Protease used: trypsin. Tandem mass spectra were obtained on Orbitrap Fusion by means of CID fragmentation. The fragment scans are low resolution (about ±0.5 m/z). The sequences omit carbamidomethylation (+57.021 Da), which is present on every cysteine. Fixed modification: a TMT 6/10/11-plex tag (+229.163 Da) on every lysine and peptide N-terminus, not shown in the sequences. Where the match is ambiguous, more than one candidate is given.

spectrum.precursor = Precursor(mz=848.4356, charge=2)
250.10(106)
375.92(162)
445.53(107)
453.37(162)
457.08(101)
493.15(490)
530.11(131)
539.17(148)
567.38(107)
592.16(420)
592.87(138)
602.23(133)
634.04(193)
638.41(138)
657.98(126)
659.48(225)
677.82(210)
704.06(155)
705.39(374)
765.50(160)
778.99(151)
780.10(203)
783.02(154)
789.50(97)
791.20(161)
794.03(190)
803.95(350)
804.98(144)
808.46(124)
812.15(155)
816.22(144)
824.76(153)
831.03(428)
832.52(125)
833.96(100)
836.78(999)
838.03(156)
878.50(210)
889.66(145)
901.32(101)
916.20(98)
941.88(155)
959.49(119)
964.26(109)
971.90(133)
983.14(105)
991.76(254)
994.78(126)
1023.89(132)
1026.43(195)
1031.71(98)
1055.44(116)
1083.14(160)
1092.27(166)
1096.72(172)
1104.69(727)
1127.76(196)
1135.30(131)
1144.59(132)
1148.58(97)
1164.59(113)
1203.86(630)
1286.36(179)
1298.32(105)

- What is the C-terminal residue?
  The residue is alanine (A).

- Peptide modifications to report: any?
  Nope.

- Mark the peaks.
  250.10 (y2), 493.15 (y4), 592.16 (y5), 705.39 (y6), 765.50 (b4), 878.50 (b5), 991.76 (b6), 1104.69 (b7), 1203.86 (b8)

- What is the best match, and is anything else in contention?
  WSDFLLIVDQCA
Confidence in the match: firm

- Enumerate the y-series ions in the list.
  y2, y4, y5 and y6.

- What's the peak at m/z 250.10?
  The identity of the m/z 250.10 peak is y2: the last 2 residues (CA), charge 1+.

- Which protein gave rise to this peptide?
  Uncharacterized protein (PAPYR_2284, A0ABQ8USD0), residues 201 to 212.